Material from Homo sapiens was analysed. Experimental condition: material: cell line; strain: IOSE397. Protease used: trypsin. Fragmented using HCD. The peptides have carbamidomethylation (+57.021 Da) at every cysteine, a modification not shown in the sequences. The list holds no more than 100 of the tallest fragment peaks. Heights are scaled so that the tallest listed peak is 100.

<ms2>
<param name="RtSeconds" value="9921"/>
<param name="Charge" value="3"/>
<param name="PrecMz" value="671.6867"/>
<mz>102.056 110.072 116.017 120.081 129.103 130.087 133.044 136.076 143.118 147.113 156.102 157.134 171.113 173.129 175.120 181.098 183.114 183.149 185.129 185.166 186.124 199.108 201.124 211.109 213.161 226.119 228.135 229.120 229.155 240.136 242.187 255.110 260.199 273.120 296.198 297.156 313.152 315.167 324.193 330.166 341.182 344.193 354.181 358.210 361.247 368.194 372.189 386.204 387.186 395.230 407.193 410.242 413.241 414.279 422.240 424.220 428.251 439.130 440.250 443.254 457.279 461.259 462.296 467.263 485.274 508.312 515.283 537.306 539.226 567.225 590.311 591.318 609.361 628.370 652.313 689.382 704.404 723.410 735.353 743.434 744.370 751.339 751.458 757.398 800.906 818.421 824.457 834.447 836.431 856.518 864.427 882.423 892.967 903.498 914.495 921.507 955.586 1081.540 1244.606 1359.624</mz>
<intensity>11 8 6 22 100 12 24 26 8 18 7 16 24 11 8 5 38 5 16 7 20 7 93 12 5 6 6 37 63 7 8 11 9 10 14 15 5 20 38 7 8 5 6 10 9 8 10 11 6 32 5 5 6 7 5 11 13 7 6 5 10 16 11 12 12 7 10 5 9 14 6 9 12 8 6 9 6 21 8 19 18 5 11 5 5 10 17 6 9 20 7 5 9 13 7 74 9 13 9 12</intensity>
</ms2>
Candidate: EVIAIKDYCPTNFTTLK
Reliability: 0.99
Molecular formula: C91H145N21O28S
Monoisotopic mass: 2012.0289 Da
Share of listed intensity explained: 60%
Bond coverage: 15 of 16
Protein: SH3 domain-binding protein 4 (SH3BP4, Q9P0V3)
Protein's organism: Homo sapiens
Neutral mass: 2012.038 Da
Stretches of unproven order: E1-V2
Labelled peaks: 129.10 = y1-H2O, 201.12 = a2, 921.51 = y8, 324.19 = b3-H2O, 229.12 = b2, 395.23 = b4-H2O, 136.08 = imm Y, 171.11 = internal PT-CO, 133.04 = imm C(cam), 120.08 = imm F, 723.41 = y6, 147.11 = y1, 744.37 = y12²⁺, 824.46 = y7, 185.13 = internal IA, 157.13 = internal IA-CO, 461.26 = y8²⁺, 567.23 = internal KDYC, 903.50 = y8-H2O, 1081.54 = y9, 428.25 = internal AIKD, 130.09 = y1-NH3, 609.36 = y5, 211.11 = b2-H2O, 1359.62 = y11, 462.30 = y4, 102.06 = a1, 836.43 = y14²⁺, 892.97 = y15²⁺, 361.25 = y3, 260.20 = y2, 1244.61 = y10, 735.35 = y12-H2O²⁺, 242.19 = y2-H2O, 914.50 = b8-H2O, 439.13 = internal DYC, 199.11 = internal PT, 185.17 = internal VI-CO, 508.31 = b5-H2O, 413.24 = b4, 313.15 = internal PTN, 213.16 = internal VI, 407.19 = internal KDY, 181.10 = internal PT-H2O, 800.91 = y13²⁺